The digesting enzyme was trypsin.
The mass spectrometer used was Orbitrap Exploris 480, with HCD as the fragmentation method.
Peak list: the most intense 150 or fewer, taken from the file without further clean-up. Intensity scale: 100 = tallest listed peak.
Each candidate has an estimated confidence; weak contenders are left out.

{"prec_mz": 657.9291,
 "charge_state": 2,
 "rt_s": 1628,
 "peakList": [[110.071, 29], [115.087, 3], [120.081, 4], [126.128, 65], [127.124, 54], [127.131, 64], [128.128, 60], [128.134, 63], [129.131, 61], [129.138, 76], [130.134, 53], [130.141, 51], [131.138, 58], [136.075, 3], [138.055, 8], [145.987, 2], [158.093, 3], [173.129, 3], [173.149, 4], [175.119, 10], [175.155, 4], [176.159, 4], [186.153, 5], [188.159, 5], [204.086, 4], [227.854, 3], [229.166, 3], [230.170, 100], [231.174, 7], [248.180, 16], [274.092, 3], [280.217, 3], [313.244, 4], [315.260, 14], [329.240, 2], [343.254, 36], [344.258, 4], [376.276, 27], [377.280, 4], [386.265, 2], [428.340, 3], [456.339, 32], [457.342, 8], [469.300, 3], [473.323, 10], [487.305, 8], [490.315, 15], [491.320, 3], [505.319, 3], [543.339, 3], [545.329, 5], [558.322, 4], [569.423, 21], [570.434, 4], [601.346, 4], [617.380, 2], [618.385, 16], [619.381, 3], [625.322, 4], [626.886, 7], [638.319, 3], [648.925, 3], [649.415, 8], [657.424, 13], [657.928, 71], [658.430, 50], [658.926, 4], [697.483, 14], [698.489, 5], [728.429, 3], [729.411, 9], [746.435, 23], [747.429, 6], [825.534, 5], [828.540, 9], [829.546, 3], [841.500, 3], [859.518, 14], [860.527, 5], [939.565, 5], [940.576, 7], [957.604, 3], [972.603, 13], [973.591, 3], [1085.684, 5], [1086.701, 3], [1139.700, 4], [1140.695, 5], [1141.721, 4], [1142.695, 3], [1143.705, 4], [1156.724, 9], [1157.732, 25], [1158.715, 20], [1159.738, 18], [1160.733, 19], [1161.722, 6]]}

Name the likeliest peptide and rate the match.
[TMT6plex]-LLIQQNK[TMT6plex]
Confidence: 98%
Competing matches: n/a

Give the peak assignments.
126.13 reporter ion, 127.12 reporter ion, 127.13 reporter ion, 128.13 reporter ion, 128.13 reporter ion, 129.13 reporter ion, 129.14 reporter ion, 130.13 reporter ion, 130.14 reporter ion, 131.14 reporter ion, 230.17 whole tag, 231.17 whole tag iso1, 315.26 a1, 343.25 b1, 344.26 b1 iso1, 376.28 y1, 377.28 y1 iso1, 428.34 a2, 456.34 b2, 457.34 b2 iso1, 490.32 y2, 491.32 y2 iso1, 569.42 b3, 601.35 y3-NH3, 618.39 y3, 648.93 p-H2O^2+, 649.42 p-NH3^2+, 657.93 p^2+, 658.43 p^2+ iso1, 658.93 p^2+ iso2, 697.48 b4, 698.49 b4 iso1, 728.43 y4-H2O, 729.41 y4-NH3, 746.44 y4, 825.53 b5, 859.52 y5, 860.53 y5 iso1, 972.60 y6

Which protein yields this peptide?
Procollagen-lysine,2-oxoglutarate 5-dioxygenase 1 (PLOD1, Q02809), residues 395 to 401 (other genes whose proteins hold it: 1).

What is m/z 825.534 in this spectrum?
m/z 825.534 is labelled b5, which refers to the first 5 residues (LLIQQ), charge 1+.